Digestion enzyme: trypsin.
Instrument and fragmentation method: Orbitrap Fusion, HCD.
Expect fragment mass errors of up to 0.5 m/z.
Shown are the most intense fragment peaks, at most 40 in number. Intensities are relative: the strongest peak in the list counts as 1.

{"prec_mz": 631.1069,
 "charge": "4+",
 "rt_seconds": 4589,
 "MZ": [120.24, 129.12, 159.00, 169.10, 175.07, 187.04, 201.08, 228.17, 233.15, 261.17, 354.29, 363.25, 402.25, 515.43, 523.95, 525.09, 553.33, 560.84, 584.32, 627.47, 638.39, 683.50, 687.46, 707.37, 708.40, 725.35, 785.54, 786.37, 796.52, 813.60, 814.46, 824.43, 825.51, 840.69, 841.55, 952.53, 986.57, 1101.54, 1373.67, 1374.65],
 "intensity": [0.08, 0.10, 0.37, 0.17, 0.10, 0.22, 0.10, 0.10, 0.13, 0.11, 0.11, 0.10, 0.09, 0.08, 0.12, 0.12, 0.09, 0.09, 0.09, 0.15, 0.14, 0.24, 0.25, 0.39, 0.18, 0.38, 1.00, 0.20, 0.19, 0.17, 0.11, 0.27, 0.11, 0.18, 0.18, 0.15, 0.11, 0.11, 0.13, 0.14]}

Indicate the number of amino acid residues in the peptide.
It contains 22 residues.

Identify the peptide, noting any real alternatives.
ARLPSLSVQPVSNADWVWLVKR [high, 99%]

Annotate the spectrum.
159.00: imm(W)
175.07: y1
228.17: b2
363.25: b7++
402.25: y3
515.43: y4
523.95: y13+++
638.39: b6
687.46: y11++
707.37: b7-H2O
708.40: b7-H2O isotope
725.35: b7
785.54: y13++
824.43: b8
825.51: b8 isotope
952.53: b9
986.57: y7
1101.54: y8
1373.67: y11
1374.65: y11 isotope

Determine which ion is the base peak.
The ion observed at m/z 785.54 is y13++. It represents the last 13 residues (PVSNADWVWLVKR), charge 2+.